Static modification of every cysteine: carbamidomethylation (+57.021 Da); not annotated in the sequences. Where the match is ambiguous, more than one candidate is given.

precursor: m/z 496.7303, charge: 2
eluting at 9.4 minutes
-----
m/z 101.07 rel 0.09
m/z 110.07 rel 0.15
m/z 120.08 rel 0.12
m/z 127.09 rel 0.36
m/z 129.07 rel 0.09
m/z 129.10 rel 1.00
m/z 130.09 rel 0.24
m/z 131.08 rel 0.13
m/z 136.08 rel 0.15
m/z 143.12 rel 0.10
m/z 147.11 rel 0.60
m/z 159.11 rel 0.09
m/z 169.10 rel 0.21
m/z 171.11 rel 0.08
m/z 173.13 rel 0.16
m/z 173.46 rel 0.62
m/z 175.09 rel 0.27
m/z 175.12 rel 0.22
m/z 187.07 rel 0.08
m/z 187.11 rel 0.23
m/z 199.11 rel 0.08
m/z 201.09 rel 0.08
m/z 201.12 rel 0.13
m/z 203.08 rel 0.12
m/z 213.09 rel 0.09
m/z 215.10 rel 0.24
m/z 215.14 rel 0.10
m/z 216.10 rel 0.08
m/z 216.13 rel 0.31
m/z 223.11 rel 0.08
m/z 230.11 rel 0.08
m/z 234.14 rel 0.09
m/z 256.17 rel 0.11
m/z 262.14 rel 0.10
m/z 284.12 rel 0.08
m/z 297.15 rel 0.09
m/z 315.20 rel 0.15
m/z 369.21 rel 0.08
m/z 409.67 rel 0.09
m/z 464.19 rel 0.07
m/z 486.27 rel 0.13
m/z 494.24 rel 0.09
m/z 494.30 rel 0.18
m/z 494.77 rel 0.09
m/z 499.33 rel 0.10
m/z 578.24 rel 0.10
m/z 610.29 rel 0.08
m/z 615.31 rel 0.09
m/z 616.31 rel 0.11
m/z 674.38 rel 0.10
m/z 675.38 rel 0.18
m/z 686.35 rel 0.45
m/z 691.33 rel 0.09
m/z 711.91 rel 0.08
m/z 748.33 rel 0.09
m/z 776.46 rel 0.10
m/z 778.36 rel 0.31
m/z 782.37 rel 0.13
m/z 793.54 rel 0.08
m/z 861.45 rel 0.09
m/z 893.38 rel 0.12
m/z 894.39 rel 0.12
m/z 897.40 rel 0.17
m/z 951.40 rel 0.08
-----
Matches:
1) VDSINDSDK [confident]
Modifications: none
Chemical formula: C39H65N11O19
Theoretical neutral mass: 991.4458 Da
Precursor mass error: +0.2 ppm
Bond coverage: 7 of 8
Neutral mass: 991.446 Da
Stretches of unproven order: D6-S7
Assigned peaks:
-----
m/z 101.07 rel 0.09 id unassigned
m/z 110.07 rel 0.15 id unassigned
m/z 120.08 rel 0.12 id unassigned
m/z 127.09 rel 0.36 id unassigned
m/z 129.07 rel 0.09 id unassigned
m/z 129.10 rel 1.00 id y1-H2O+
m/z 130.09 rel 0.24 id y1-NH3+
m/z 131.08 rel 0.13 id unassigned
m/z 136.08 rel 0.15 id unassigned
m/z 143.12 rel 0.10 id unassigned
m/z 147.11 rel 0.60 id y1+
m/z 159.11 rel 0.09 id unassigned
m/z 169.10 rel 0.21 id unassigned
m/z 171.11 rel 0.08 id unassigned
m/z 173.13 rel 0.16 id unassigned
m/z 173.46 rel 0.62 id unassigned
m/z 175.09 rel 0.27 id unassigned
m/z 175.12 rel 0.22 id unassigned
m/z 187.07 rel 0.08 id unassigned
m/z 187.11 rel 0.23 id a2+
m/z 199.11 rel 0.08 id unassigned
m/z 201.09 rel 0.08 id unassigned
m/z 201.12 rel 0.13 id unassigned
m/z 203.08 rel 0.12 id unassigned
m/z 213.09 rel 0.09 id unassigned
m/z 215.10 rel 0.24 id b2+
m/z 215.14 rel 0.10 id unassigned
m/z 216.10 rel 0.08 id unassigned
m/z 216.13 rel 0.31 id unassigned
m/z 223.11 rel 0.08 id unassigned
m/z 230.11 rel 0.08 id unassigned
m/z 234.14 rel 0.09 id unassigned
m/z 256.17 rel 0.11 id unassigned
m/z 262.14 rel 0.10 id y2+
m/z 284.12 rel 0.08 id b3-H2O+
m/z 297.15 rel 0.09 id unassigned
m/z 315.20 rel 0.15 id unassigned
m/z 369.21 rel 0.08 id unassigned
m/z 409.67 rel 0.09 id unassigned
m/z 464.19 rel 0.07 id y4+
m/z 486.27 rel 0.13 id unassigned
m/z 494.24 rel 0.09 id unassigned
m/z 494.30 rel 0.18 id unassigned
m/z 494.77 rel 0.09 id unassigned
m/z 499.33 rel 0.10 id unassigned
m/z 578.24 rel 0.10 id y5+
m/z 610.29 rel 0.08 id unassigned
m/z 615.31 rel 0.09 id unassigned
m/z 616.31 rel 0.11 id unassigned
m/z 674.38 rel 0.10 id unassigned
m/z 675.38 rel 0.18 id unassigned
m/z 686.35 rel 0.45 id unassigned
m/z 691.33 rel 0.09 id y6+
m/z 711.91 rel 0.08 id unassigned
m/z 748.33 rel 0.09 id unassigned
m/z 776.46 rel 0.10 id unassigned
m/z 778.36 rel 0.31 id y7+
m/z 782.37 rel 0.13 id unassigned
m/z 793.54 rel 0.08 id unassigned
m/z 861.45 rel 0.09 id unassigned
m/z 893.38 rel 0.12 id y8+
m/z 894.39 rel 0.12 id y8+ 13C
m/z 897.40 rel 0.17 id unassigned
m/z 951.40 rel 0.08 id unassigned
-----

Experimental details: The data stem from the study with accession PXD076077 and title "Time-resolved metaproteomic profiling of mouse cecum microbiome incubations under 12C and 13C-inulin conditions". enzyme=trypsin. Note that the data were acquired on Orbitrap Fusion with HCD fragmentation.